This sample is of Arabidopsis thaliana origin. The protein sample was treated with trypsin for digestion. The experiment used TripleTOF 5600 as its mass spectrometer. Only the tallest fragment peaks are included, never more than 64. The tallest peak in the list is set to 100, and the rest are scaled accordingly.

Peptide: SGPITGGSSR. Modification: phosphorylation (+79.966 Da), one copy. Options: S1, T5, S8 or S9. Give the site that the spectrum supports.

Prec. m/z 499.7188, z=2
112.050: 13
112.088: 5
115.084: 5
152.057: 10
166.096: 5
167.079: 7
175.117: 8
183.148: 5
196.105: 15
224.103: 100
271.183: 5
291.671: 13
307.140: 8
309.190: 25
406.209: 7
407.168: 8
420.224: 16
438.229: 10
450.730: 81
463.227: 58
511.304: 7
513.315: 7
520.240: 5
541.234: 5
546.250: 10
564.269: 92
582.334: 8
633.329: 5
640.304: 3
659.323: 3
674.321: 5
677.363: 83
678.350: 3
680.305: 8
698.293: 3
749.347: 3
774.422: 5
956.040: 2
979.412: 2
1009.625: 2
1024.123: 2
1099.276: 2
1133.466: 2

Result: site S1, S[Phospho]GPITGGSSR. S1 fits y6 at 564.269, y7 at 677.363 and y8 at 774.422; the alternative, T5, fails to. The assignment to S1 agrees with y5 at 463.227, y6 at 564.269 and y7 at 677.363, while the assignment to S8 does not. y5 at 463.227, y6 at 564.269 and y7 at 677.363: consistent with S1, not with S9.

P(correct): 0.99
Identified fragments:
224.103: b3-H3PO4
564.269: y6
677.363: y7
450.730: p-H3PO4^2
463.227: y5
438.229: b5-H3PO4
175.117: y1
406.209: y4
112.088: R-NH3 immonium
774.422: y8